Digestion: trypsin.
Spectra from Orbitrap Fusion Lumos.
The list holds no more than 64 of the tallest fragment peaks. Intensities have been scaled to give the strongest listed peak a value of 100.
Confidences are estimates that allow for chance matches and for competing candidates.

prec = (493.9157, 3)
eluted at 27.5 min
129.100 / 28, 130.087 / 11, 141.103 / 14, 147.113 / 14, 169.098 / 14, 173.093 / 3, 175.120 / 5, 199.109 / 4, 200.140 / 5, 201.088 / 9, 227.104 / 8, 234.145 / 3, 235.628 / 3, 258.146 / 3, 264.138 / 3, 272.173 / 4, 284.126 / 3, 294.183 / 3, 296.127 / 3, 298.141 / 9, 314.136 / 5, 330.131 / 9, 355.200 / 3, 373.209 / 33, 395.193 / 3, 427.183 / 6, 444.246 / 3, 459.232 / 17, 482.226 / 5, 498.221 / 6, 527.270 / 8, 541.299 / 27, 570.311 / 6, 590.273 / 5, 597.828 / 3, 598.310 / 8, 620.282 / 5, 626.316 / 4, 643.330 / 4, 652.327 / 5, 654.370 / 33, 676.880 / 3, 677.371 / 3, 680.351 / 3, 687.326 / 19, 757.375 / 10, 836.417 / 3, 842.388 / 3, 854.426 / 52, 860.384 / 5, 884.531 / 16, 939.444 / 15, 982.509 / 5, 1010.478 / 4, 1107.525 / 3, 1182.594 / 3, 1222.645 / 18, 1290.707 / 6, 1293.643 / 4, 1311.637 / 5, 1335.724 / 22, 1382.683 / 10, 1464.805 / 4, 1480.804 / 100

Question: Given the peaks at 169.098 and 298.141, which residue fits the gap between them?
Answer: Measured gap 129.043 versus residue mass 129.043: a match to glutamate (E).

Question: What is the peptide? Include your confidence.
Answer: {"PAEEAKPSEPAPEK": "99%"}

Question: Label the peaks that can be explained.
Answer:
y1-NH3 130.087
a2 141.103
y1 147.113
b2 169.098
y2-H2O 258.146
int PSE-H2O 296.127
b3 298.141
int PSE 314.136
int AEE 330.131
y3-H2O 355.200
y3 373.209
int EPAP 395.193
b4 427.183
y4 444.246
int PSEPA 482.226
b5 498.221
y5 541.299
b6 626.316
y6-H2O 652.327
y7 757.375
y8-H2O 836.417
y8 854.426
b9 939.444
b11 1107.525
y11 1182.594
y12-H2O 1293.643
y12 1311.637
y13 1382.683

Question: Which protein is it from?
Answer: Uncharacterized protein (g.30520, A0A1B6EWJ2, Cuerna arida), residues 110 to 123 (not unique: other genes encoding it, 1).

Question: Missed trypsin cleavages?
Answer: Zero missed sites.

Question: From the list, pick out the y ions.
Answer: y1, y3, y4, y5, y7, y8, y11, y12 and y13.

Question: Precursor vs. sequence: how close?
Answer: Error 0.0 ppm vs. calculated m/z 493.9157.